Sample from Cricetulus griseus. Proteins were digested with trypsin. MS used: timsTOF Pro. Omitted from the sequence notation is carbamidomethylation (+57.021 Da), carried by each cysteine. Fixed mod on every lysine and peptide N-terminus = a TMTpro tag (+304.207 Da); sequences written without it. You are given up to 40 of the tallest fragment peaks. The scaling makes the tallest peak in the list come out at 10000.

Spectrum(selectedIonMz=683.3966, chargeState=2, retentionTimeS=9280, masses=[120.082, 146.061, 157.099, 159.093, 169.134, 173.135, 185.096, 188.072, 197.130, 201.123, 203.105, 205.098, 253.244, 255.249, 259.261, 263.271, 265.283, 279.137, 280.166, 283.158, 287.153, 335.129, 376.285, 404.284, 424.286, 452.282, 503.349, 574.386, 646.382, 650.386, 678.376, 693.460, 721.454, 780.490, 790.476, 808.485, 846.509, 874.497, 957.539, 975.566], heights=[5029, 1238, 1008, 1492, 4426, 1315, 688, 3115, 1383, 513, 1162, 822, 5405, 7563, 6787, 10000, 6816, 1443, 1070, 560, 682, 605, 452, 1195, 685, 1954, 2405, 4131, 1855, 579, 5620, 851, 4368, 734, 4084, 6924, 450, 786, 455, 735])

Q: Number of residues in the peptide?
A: A total of 10 residues.

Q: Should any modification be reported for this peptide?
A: Modifications to report: none.

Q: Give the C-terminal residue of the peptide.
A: The residue is leucine or isoleucine (L/I).

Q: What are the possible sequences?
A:
* VVAFSPVTEL: 0.98

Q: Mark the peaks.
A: 120.08 = imm F, 376.29 = a1+, 404.28 = b1+, 503.35 = b2+, 574.39 = b3+, 693.46 = a4+, 721.45 = b4+, 780.49 = a5+, 790.48 = b5-H2O+, 808.49 = b5+